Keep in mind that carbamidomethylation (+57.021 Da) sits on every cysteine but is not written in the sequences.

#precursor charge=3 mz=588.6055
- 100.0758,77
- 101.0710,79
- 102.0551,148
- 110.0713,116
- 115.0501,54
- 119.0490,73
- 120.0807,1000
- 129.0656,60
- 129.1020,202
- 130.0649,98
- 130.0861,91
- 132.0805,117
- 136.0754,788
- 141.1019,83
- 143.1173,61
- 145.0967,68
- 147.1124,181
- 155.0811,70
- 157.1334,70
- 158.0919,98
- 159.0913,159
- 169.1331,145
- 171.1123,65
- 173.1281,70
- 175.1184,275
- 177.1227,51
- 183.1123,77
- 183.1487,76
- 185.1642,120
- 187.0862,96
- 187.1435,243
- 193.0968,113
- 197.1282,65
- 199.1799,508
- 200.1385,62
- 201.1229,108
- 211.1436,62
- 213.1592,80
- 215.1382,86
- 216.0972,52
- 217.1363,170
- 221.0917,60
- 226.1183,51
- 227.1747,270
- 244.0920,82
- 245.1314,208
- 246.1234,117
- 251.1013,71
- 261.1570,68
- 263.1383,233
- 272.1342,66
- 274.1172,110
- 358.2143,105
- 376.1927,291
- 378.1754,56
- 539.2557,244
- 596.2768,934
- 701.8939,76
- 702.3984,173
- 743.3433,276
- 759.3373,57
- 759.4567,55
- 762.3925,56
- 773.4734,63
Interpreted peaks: 102.06 imm(E) | 136.08 imm(Y) | 158.09 y1-NH3 | 159.09 imm(W) | 175.12 y1 | 199.18 a2 | 227.17 b2 | 272.13 y2-NH3 | 376.19 y3 | 539.26 y4 | 596.28 y5 | 759.34 y6
Best candidate: LIAWYDNEYGYSNR
Certainty: 0.99
Also possible: none
Chemical formula: C81H110N20O25; Mass error: -0.2 ppm; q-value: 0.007; Neutral mass: 1762.795 Da; Order taken from the database: A3-E8, S12-N13

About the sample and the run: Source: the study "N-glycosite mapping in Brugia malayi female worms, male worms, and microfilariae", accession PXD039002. Sample: Brugia malayi. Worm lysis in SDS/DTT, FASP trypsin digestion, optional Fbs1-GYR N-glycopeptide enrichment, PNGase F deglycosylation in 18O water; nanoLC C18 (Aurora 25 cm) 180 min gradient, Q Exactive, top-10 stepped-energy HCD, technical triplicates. The digest was prepared with trypsin. Acquisition details: instrument Q Exactive, fragmentation HCD.